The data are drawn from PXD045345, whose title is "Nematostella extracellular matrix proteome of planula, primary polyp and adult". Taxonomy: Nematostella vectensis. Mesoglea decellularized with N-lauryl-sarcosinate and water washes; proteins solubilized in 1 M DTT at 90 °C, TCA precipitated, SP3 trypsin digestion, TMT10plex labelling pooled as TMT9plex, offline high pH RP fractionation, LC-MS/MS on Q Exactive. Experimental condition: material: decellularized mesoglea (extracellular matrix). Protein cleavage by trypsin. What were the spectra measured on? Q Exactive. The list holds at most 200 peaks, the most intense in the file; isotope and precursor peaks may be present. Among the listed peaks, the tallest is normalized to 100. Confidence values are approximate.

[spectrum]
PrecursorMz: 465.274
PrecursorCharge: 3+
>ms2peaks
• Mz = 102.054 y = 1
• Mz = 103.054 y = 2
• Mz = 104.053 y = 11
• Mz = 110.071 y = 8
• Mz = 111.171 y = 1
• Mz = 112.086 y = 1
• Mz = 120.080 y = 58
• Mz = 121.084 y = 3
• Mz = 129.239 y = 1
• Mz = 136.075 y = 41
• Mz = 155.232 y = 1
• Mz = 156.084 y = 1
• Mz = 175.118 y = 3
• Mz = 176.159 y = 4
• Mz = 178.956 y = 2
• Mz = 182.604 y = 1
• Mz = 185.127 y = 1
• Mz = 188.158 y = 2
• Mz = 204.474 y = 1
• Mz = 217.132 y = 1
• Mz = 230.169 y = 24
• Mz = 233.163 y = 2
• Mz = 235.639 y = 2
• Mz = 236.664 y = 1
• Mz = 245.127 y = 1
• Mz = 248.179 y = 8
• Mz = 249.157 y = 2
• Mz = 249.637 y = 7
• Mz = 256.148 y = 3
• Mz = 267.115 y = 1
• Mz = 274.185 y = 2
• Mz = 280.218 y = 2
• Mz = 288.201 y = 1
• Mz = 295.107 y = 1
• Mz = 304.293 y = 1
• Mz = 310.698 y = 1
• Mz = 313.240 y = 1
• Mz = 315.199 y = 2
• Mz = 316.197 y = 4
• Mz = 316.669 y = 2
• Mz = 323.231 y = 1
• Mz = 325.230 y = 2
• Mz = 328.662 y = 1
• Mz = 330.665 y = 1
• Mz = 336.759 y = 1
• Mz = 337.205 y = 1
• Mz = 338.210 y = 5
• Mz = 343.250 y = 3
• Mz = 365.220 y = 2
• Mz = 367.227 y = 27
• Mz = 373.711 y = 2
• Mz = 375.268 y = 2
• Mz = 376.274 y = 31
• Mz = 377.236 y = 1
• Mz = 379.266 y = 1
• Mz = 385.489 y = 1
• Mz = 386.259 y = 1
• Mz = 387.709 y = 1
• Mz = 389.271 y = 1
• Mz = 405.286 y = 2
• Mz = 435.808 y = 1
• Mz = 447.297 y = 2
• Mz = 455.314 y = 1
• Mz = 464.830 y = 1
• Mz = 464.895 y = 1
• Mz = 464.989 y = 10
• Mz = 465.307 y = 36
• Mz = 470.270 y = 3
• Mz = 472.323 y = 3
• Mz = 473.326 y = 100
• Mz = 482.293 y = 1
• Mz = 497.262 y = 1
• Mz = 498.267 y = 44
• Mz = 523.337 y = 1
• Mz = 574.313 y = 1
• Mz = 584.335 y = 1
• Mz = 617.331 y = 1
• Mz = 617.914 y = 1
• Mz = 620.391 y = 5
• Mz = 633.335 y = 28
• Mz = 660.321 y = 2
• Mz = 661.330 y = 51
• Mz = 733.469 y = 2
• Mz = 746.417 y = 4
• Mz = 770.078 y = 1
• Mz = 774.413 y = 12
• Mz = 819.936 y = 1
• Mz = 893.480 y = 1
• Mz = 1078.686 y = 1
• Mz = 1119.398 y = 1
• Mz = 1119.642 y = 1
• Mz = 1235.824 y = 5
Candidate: (+229.16)-HMYLFPK(+229.16) (99%)
Formula: C62[13C]8H106N12[15N]2O13S
From protein: Thioredoxin domain-containing protein (NEMVEDRAFT_v1g237233, A7SG87)
Protein positions: 322-328
Protein's organism: Nematostella vectensis
Assigned peaks: 104.053: imm. M, 110.071: imm. H, 120.080: imm. F, 121.084: imm. F isotope, 136.075: imm. Y, 217.132: FP-CO internal, 230.169: intact tag, 245.127: FP internal, 249.637: b2²⁺, 267.115: MY-CO internal, 295.107: MY internal, 310.698: y3²⁺, 367.227: b1, 376.274: y1, 387.709: b4²⁺, 455.314: y2-H2O, 470.270: a2, 473.326: y2, 498.267: b2, 620.391: y3, 633.335: a3, 661.330: b3, 746.417: a4, 774.413: b4